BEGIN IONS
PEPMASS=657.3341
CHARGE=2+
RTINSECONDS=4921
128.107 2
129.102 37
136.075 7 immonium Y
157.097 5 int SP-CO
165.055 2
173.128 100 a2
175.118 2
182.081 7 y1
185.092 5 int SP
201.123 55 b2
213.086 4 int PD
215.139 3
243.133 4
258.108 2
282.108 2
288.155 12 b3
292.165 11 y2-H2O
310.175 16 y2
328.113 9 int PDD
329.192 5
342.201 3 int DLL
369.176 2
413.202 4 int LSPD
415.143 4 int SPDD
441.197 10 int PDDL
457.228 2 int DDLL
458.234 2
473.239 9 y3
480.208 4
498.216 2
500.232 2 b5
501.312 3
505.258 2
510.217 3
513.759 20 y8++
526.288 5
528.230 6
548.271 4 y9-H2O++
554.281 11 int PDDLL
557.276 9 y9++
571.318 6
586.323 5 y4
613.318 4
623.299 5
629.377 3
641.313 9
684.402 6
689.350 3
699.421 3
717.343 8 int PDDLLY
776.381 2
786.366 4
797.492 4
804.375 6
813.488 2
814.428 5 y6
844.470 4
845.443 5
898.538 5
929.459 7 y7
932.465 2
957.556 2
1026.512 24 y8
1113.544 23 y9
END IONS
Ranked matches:
1. SLSPDDLLYKY [99%]
Chemical formula: C61H92N12O20
Error: -1.1 ppm
Share of listed intensity explained: 70%
Bonds covered: 8 of 10
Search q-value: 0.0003

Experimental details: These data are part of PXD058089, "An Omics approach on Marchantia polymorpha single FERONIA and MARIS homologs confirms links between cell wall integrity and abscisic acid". Organism: Marchantia polymorpha. Sample conditions: run type: fraction series; material: thallus with rhizoids; pooled conditions: Tak-1, Tak-2, Mpfer-1, Mpmri-1; extract: strong cation exchange fractionation; fraction: SCX fraction 5. The sample was digested using trypsin. Measured on Q Exactive Plus (HCD).